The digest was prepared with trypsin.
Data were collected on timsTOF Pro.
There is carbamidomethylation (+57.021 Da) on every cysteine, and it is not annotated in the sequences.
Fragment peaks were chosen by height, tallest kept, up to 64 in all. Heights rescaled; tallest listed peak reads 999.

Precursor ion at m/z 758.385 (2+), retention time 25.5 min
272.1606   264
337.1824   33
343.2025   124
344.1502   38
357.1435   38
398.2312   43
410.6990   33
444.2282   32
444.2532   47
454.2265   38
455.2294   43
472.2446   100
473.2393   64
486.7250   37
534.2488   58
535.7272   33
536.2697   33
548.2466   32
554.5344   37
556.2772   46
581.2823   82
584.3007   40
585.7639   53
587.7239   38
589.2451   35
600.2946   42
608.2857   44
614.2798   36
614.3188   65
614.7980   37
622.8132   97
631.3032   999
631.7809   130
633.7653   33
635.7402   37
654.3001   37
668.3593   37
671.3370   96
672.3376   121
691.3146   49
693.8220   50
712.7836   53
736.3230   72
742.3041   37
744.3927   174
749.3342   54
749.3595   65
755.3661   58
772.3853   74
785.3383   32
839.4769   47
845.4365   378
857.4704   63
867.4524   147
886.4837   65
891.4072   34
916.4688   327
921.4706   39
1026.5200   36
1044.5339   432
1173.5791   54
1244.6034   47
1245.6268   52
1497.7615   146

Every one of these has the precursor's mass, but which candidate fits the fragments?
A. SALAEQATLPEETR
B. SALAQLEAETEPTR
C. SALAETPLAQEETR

Answer: A

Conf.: 0.99
Interpreted peaks: 631.3032 is y5; 1044.5339 is y9; 845.4365 is y7; 916.4688 is y8; 272.1606 is b3; 744.3927 is y6; 867.4524 is b9-H2O; 343.2025 is b4; 472.2446 is b5; 622.8132 is y11²⁺; 671.3370 is b7; 772.3853 is b8; 755.3661 is b8-NH3; 534.2488 is y4; 1173.5791 is y10; 1244.6034 is y11; 600.2946 is b6; 454.2265 is b5-H2O; 654.3001 is b7-NH3; 1026.5200 is y9-H2O; 614.2798 is y5-NH3